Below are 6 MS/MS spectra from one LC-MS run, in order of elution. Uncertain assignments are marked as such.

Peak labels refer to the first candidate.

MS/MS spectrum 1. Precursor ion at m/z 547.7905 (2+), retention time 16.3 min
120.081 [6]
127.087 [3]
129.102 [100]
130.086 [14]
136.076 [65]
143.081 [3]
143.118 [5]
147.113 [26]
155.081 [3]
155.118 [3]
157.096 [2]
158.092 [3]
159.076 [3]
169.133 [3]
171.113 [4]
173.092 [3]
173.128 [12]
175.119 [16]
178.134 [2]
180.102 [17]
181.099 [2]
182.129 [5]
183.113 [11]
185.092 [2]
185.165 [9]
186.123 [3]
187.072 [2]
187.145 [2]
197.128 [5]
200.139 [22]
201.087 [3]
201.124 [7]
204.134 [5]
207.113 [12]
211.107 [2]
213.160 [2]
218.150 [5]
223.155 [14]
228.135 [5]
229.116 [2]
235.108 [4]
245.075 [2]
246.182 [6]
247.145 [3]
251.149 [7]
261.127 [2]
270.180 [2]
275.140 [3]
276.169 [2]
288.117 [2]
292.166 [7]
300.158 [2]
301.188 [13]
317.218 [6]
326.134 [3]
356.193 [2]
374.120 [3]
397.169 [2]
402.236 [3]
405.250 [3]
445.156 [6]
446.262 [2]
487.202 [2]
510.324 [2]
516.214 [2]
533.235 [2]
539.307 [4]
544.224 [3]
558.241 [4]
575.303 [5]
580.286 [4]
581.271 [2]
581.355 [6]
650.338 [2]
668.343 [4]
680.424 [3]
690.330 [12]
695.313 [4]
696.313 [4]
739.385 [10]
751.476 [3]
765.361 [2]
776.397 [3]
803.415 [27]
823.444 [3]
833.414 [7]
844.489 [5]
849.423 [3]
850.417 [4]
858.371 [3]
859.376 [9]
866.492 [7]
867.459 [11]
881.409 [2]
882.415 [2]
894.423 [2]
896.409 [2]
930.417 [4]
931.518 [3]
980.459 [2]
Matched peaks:
mz,ion
158.092,y1-17
175.119,y1
200.139,a2
211.107,b2-17
228.135,b2
356.193,b3
539.307,y4
650.338,y5-18
668.343,y5
739.385,y6
850.417,y7-17
Putative peptide: NLQAELNHR
P(correct): 0.70
Alternative assignments: none of these 0.30

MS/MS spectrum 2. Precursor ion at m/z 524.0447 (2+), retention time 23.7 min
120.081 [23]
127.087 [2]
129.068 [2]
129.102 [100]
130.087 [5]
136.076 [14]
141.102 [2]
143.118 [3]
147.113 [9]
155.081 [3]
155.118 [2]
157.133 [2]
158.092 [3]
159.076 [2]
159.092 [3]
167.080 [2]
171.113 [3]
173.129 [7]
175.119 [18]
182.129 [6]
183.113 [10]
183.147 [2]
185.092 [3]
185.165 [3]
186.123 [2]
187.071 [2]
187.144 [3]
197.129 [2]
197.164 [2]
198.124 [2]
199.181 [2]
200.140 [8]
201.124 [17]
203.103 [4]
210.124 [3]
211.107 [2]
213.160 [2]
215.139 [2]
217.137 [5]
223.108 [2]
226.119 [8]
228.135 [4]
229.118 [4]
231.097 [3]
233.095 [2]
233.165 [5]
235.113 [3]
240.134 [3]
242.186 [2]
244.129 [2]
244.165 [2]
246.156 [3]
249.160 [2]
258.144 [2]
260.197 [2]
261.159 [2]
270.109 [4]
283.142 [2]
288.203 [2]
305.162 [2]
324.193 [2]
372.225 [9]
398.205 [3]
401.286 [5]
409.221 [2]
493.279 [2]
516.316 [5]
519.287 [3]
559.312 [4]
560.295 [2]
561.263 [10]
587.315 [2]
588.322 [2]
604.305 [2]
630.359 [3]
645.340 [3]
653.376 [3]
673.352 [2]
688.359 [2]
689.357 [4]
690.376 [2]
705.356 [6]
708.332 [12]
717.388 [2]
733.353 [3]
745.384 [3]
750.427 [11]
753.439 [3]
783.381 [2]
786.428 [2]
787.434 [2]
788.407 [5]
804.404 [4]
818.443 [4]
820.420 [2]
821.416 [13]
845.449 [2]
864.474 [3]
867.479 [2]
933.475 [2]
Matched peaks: no assignments
Putative peptide: no peptide assigned

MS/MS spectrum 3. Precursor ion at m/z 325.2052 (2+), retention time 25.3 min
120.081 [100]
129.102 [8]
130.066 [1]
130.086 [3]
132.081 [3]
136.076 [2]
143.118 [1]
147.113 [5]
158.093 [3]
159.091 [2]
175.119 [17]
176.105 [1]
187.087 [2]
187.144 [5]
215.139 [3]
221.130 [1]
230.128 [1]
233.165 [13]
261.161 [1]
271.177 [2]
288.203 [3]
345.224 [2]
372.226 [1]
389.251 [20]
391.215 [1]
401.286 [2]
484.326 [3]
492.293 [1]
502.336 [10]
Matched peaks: no assignments
Putative peptide: none found

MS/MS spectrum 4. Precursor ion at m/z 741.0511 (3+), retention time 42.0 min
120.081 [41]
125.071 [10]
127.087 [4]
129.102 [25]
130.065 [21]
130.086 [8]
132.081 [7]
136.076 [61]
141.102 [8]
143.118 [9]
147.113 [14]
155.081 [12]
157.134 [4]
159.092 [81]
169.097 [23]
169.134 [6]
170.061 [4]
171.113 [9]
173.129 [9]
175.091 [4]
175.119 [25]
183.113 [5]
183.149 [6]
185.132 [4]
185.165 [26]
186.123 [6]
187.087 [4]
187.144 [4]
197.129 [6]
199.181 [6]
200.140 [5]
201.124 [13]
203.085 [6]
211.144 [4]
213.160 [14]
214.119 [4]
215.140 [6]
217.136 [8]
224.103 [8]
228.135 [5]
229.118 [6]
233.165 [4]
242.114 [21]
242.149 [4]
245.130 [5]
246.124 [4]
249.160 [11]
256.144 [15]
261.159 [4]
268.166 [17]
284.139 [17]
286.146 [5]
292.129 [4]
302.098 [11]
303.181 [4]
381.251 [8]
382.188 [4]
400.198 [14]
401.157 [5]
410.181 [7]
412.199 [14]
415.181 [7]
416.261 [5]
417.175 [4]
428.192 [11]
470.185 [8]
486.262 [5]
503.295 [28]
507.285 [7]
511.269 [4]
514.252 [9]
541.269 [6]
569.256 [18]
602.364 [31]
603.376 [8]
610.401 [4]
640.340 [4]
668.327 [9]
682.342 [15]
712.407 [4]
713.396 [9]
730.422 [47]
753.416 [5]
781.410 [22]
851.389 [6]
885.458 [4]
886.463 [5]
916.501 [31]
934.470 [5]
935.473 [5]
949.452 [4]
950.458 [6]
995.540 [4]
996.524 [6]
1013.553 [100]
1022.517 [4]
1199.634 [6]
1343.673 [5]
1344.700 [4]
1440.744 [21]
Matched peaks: no assignments
Putative peptide: no confident match
A peptide near this m/z would explain some peaks: IVNGEPAVPGSWPWQVSLQR (3+, m/z 740.72): y1 175.119, b2 213.160, y3 416.261, y4 503.295, y5 602.364, y6 730.422, y7 916.501, y8 1013.553, y9 1199.634, y12 1440.744

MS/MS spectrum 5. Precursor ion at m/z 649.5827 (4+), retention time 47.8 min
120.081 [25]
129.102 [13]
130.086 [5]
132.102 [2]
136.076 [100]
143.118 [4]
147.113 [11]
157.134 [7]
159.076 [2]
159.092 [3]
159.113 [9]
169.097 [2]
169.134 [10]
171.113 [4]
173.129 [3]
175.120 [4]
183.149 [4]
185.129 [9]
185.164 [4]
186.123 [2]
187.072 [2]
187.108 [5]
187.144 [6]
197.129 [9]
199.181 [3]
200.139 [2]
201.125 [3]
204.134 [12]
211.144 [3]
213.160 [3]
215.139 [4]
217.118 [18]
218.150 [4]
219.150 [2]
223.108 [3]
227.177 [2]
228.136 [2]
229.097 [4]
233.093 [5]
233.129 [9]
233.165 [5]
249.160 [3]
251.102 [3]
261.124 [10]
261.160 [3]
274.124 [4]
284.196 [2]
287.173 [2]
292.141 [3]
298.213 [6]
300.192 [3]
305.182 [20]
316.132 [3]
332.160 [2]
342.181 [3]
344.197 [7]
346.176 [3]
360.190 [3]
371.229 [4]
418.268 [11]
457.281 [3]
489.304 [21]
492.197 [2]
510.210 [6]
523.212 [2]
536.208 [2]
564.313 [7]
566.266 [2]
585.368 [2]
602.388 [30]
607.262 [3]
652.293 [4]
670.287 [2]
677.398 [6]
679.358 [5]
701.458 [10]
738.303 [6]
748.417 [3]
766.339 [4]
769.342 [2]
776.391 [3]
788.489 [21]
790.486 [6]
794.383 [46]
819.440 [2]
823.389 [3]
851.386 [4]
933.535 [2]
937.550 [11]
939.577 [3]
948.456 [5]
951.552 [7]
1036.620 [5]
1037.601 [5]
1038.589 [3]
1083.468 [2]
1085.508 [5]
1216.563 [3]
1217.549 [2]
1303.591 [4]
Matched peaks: no assignments
Putative peptide: no confident match

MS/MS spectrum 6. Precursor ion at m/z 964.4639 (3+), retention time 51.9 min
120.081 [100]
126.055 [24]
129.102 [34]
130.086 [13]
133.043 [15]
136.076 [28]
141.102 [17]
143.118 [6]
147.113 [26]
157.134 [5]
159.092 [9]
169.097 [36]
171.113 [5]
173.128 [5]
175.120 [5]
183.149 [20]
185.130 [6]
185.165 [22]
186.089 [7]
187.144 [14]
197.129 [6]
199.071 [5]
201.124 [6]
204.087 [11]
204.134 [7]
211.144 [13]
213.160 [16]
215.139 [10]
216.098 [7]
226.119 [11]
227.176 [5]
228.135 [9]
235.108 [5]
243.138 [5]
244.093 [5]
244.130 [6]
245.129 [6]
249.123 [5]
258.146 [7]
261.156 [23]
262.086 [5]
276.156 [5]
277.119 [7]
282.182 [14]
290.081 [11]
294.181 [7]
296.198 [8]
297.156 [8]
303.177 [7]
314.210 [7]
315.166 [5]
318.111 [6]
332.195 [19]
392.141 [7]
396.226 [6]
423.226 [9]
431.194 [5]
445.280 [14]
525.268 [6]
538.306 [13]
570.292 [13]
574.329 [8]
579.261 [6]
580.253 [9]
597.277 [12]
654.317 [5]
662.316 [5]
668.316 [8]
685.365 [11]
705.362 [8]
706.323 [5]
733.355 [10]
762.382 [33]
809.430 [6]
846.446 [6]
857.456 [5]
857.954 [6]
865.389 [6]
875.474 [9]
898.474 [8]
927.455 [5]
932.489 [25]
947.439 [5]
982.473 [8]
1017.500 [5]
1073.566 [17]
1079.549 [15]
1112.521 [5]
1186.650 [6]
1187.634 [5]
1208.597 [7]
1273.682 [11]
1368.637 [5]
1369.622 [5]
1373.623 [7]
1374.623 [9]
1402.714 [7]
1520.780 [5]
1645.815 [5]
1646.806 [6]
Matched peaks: no assignments
Putative peptide: unassigned

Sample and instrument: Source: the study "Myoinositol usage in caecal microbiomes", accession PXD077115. This one is from Gallus gallus. Conditions of this sample: material: enrichment culture cell pellet from caecal digesta; treatment: 13C-labelled myo-inositol, 1 mM; dose: 1 mM; time: 8 hour incubation; medium: anaerobic minimal medium, 39 °C. Enzymatic digestion was performed using trypsin. Mass spectrometer Q Exactive HF, fragmentation HCD.